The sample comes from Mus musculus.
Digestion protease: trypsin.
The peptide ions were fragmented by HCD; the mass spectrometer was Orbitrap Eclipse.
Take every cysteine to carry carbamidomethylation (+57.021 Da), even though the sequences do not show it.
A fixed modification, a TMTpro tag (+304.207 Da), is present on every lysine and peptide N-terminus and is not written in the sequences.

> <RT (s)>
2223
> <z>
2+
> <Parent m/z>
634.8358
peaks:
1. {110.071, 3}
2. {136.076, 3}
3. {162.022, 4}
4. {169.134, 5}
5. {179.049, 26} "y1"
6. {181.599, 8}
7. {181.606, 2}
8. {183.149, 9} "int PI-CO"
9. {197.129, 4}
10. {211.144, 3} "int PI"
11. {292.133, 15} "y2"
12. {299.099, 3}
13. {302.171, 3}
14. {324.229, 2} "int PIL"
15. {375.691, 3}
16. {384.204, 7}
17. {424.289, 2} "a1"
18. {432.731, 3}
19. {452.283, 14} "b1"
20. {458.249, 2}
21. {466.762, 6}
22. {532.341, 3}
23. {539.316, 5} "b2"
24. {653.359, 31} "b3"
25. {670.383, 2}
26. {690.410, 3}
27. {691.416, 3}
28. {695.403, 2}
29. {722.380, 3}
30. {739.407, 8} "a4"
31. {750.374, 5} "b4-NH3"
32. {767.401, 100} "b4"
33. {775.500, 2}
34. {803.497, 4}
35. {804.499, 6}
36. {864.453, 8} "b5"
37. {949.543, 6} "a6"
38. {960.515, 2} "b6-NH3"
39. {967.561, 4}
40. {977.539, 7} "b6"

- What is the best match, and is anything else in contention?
  FSNNPILC
Conf.: 0.99

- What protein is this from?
  Epidermal growth factor receptor (Egfr, Q01279), residues 150 to 157.

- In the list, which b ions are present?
  b1, b2, b3, b4, b5 and b6.

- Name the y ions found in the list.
  y1 and y2.

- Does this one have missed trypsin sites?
  Missed sites: 0.